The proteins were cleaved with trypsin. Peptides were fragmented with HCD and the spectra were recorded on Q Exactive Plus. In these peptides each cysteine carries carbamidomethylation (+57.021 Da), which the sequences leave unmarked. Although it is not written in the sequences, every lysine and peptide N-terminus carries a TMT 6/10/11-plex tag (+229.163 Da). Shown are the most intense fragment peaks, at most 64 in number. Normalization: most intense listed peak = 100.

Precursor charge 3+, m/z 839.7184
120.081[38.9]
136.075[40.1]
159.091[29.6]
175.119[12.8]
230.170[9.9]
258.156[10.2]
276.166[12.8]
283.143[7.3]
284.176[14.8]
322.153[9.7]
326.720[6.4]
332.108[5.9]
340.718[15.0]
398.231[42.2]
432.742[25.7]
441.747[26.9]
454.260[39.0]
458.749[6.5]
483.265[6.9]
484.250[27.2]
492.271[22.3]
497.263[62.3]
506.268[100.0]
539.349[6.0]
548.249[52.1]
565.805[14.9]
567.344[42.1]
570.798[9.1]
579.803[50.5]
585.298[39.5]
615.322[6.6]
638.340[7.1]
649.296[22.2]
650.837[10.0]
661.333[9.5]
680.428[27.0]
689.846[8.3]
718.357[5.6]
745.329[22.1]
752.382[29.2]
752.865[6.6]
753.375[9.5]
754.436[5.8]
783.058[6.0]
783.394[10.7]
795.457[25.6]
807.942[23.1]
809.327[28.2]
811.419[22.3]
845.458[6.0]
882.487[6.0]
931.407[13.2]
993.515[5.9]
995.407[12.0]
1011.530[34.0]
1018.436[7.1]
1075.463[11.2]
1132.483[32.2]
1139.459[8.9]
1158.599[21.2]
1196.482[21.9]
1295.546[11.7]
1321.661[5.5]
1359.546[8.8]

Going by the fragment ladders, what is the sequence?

Precursor m/z 839.7184 at 3+ works out to 2516.133 Da neutral mass.

y-ion ladder, read starting at the C-terminus, from H2O plus a proton (19.018):
y1 175.119: +156.101 = R
y2 322.153: +147.034 = M(+15.99)
y4 548.249: +226.096 = perhaps E + P (order unknown)
y5 649.296: +101.047 = T
y6 809.327: +160.031 = C(+57.02)
y7 995.407: +186.080 = W
y9 1139.459: +144.052 = perhaps G + S (order unknown)
y10 1196.482: +57.023 = G
y11 1359.546: +163.064 = Y
Going from the last y ion to the whole peptide (MH+): 1157.59 = a gap, left open

The b ions, taken from the N-terminus, build up from a proton (1.007):
b2 454.260: +453.253 = perhaps H + S, after taking off the terminal +229.16 (order unknown)
b3 567.344: +113.084 = L/I
b4 680.428: +113.084 = L/I
b5 795.457: +115.029 = D
b6 882.487: +87.030 = S
b7 1011.530: +129.043 = E
b8 1158.599: +147.069 = F
b9 1321.661: +163.062 = Y

Together the steps give <gap 453.253>LLDSEFYG<gap 144.052>WCT<gap 226.096>M(+15.99)R, with each open stretch written as its mass. Leu and Ile weigh the same, so both are written L.

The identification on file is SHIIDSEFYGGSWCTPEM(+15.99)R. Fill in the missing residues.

(+229.16)-SH accounts for the 453.253 gap (calc. 453.254).
GS accounts for the 144.052 gap (calc. 144.053).
PE accounts for the 226.096 gap (calc. 226.095).
The whole peptide comes to 2516.130 Da, against 2516.133 measured.

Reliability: secure, 99%
Fragment matches:
175.119  y(1)
322.153  y(2)
548.249  y(4)
649.296  y(5)
809.327  y(6)
995.407  y(7)
1139.459  y(9)
1196.482  y(10)
1359.546  y(11)
454.260  b(2)
567.344  b(3)
284.176  b(3)(2+)
680.428  b(4)
340.718  b(4)(2+)
795.457  b(5)
398.231  b(5)(2+)
882.487  b(6)
441.747  b(6)(2+)
1011.530  b(7)
506.268  b(7)(2+)
1158.599  b(8)
579.803  b(8)(2+)
1321.661  b(9)
661.333  b(9)(2+)
689.846  b(10)(2+)
718.357  b(11)(2+)
258.156  y(2)-CH4SO
484.250  y(4)-CH4SO
585.298  y(5)-CH4SO
745.329  y(6)-CH4SO
931.407  y(7)-CH4SO
1018.436  y(8)-CH4SO
1075.463  y(9)-CH4SO
1132.483  y(10)-CH4SO
1295.546  y(11)-CH4SO
432.742  b(6)-H2O(2+)
993.515  b(7)-H2O
497.263  b(7)-H2O(2+)
570.798  b(8)-H2O(2+)
752.865  b(12)-H2O(2+)
539.349  a(3)
332.108  int(DSE)
120.081  imm. F
136.075  imm. Y
159.091  imm. W
230.170  cleaved tag